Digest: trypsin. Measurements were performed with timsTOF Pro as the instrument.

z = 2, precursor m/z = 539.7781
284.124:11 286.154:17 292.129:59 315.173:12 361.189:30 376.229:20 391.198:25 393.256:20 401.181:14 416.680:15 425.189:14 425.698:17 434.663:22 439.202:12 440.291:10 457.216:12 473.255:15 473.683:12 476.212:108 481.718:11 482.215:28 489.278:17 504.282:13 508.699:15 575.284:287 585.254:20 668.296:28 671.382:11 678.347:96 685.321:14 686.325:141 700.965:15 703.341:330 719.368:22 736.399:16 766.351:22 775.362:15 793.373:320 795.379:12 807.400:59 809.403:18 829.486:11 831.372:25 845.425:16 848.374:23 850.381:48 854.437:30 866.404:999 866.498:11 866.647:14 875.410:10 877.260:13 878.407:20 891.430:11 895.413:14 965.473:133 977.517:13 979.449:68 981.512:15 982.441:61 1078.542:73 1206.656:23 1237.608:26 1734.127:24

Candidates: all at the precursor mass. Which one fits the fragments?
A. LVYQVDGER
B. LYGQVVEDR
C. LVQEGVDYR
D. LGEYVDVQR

A fits best. The number of matched b and y ions is 8 for A, 1 for B, 2 for C and 1 for D.

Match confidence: confident
Matched peaks: 361.19 -> y3, 476.21 -> y4, 575.28 -> y5, 703.34 -> y6, 866.40 -> y7, 965.47 -> y8, 376.23 -> b3, 504.28 -> b4, 286.15 -> y2-18, 685.32 -> y6-18, 686.33 -> y6-17, 425.19 -> y7-17^2, 292.13 -> internal-YQ, 391.20 -> internal-VYQ